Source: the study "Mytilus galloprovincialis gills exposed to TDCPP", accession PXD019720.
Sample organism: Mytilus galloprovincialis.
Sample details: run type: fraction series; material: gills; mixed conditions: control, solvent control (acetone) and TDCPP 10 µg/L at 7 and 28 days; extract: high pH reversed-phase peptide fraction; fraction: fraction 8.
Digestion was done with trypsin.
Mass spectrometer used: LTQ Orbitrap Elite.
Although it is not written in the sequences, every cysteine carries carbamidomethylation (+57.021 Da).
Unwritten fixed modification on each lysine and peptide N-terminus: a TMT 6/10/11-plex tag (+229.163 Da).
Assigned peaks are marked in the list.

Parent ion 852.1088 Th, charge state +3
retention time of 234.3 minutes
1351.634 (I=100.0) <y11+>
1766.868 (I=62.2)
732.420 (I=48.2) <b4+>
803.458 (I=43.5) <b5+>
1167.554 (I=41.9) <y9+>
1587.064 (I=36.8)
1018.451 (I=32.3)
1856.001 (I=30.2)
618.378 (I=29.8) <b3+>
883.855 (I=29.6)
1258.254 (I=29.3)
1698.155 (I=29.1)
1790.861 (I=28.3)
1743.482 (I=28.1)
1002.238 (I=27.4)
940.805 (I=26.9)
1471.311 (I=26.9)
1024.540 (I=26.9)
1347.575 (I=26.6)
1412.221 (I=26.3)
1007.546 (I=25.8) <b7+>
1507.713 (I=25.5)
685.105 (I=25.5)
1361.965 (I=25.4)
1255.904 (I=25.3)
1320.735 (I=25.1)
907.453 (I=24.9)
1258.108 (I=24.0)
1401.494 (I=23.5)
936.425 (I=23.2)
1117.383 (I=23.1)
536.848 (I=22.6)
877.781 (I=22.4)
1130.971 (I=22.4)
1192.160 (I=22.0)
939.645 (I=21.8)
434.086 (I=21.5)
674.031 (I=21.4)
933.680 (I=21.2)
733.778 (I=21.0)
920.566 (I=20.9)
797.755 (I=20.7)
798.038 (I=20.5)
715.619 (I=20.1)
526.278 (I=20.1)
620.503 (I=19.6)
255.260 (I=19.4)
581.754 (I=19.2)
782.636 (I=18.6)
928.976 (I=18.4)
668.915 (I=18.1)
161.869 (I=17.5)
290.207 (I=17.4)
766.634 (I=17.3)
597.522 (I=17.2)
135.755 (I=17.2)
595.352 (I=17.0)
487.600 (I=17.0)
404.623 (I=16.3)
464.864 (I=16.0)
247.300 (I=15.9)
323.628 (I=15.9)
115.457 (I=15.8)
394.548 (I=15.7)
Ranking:
* FLQNAFGPVPSPFDCFLVNR 0.90
Molecular formula: C117[13C]4H177N28[15N]O30S
Share of listed intensity explained: 18%
Source protein: cystathionine gamma-lyase (AM593_02859, A0A3L5TR45)
Observed mass: 2553.305 Da
Order not shown by the fragments: F1-Q3, F6-G7, P8-V9, P10-S11, P12-R20